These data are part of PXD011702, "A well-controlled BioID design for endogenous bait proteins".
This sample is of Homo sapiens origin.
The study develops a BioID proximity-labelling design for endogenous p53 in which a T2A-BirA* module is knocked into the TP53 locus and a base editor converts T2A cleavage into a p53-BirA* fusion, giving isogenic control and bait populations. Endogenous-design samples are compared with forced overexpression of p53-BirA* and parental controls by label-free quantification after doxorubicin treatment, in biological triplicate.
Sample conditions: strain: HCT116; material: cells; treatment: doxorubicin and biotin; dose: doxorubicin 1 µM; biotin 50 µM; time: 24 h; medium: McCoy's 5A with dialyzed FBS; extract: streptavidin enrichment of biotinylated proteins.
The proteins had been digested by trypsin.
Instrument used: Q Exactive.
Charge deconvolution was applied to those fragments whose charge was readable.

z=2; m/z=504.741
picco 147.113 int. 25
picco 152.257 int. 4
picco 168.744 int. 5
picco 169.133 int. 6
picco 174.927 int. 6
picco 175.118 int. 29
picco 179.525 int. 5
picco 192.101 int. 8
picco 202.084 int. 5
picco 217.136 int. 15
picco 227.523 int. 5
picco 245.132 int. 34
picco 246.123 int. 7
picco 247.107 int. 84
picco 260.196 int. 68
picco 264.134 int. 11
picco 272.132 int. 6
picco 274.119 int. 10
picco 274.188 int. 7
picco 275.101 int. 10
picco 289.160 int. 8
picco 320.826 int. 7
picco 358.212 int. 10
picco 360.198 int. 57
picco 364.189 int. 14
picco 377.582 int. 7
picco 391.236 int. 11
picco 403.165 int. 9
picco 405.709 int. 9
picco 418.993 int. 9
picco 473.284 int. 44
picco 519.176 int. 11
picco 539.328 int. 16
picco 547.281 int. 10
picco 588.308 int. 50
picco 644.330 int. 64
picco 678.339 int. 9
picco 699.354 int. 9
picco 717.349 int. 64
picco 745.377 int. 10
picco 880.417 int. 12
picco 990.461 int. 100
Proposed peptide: QYEDIANR
Confidence: very high, 99%
Mods: none
Molecular formula: C42H65N13O16
Cleavages seen: 7 of 7
Observed mass: 1007.467 Da
Assigned peaks: y6 at 717.349 | y3 at 360.198 | y5 at 588.308 | y4 at 473.284 | y1 at 175.118 | y7 at 880.417 | a2 at 264.134 | b2-NH3 at 275.101 | b2-H2O at 274.119 | y2 at 289.160 | y2-NH3 at 272.132